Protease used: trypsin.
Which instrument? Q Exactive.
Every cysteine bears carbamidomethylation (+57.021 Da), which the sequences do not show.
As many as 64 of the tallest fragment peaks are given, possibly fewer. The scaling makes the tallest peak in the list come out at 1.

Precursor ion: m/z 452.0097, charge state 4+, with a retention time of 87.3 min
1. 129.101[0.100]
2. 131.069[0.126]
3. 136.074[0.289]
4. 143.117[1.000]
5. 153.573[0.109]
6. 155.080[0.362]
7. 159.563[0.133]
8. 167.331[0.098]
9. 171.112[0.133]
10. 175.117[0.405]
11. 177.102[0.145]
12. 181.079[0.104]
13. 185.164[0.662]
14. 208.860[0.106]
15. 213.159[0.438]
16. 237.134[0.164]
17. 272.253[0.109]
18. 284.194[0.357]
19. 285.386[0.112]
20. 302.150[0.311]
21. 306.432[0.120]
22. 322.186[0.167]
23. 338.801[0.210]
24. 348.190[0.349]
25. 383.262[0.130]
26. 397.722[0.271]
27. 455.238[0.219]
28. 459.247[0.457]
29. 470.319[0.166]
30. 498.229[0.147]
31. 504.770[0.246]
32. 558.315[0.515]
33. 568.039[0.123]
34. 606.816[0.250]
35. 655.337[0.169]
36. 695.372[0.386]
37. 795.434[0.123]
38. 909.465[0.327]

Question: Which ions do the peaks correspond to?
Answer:
y1 175.117
y2 322.186
y3 459.247
y4 558.315
y5 695.372
y5^2 348.190
y6^2 397.722
y7 909.465
y7^2 455.238
y8^2 504.770
y10^2 606.816
y11^2 655.337
b2 171.112
b3 284.194
b4 383.262
a2 143.117
int(PG) 155.080
int(LV-CO) 185.164
int(LV) 213.159
int(VH) 237.134
int(PGF) 302.150

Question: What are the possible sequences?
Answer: GLLVLPGFVDVHVHFR
Chance of being right: 99%
Not ruled out: n/a

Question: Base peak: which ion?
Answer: Ion: a2. m/z: 143.117. Corresponds to the first 2 residues (GL), charge 1+, minus CO.

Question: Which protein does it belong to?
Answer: Dihydroorotase (pyrC, A0A0K2GFT9), residues 49 to 64.

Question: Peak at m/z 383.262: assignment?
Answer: Peak at m/z 383.262, assigned b4: the first 4 residues (GLLV), charge 1+.